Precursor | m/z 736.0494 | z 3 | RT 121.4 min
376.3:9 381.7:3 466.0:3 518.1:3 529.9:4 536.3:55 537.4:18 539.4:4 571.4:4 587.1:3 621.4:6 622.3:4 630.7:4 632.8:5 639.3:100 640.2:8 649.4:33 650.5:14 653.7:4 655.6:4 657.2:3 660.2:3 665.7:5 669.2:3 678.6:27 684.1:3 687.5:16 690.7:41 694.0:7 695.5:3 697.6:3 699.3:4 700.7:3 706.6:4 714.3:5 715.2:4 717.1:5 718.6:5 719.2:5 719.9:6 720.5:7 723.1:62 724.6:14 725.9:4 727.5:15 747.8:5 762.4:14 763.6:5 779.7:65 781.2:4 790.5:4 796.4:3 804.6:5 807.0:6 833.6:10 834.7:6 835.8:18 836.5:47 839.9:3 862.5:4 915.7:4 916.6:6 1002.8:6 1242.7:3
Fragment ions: 376.3 (y1 +K[+229.1629]), 536.3 (y2 +C[+57.0215]), 649.4 (y3 +I), 762.4 (y4 +I), 833.6 (y5 +A), 639.3 (y9++), 723.1 (b10++), 779.7 (b11++ +I), 835.8 (b12++ +I), 678.6 (b9-H2O++), 687.5 (b9++ or b3), 537.4 (y2 iso1), 650.5 (y3 iso1), 763.6 (y4 iso1), 834.7 (y5 iso1)
ID: [+229.1629]-YMYNQEDSLAIIC[+57.0215]K[+229.1629] (prob. 0.99)
Mods: a TMT 6/10/11-plex tag on the N-terminus, carbamidomethylation on C13 and a TMT 6/10/11-plex tag on K14
Chemical formula: C92[13C]8H158N20[15N]2O29S2
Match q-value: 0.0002
Protein match: EF hand protein (PAPYR_4565, A0ABQ8UJW3)
Species: Paratrimastix pyriformis
Order taken from the database: Y1-Q5, E6-L9

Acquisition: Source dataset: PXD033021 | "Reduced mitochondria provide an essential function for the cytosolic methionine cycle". Material from Paratrimastix pyriformis was analysed. Sample conditions: material: cells; tmt channels: differential centrifugation subcellular fractions (LOPIT). Enzyme: trypsin. Fragmentation by CID; spectra measured on Orbitrap Fusion. Low-resolution MS/MS; allow 0.5 m/z on fragment masses.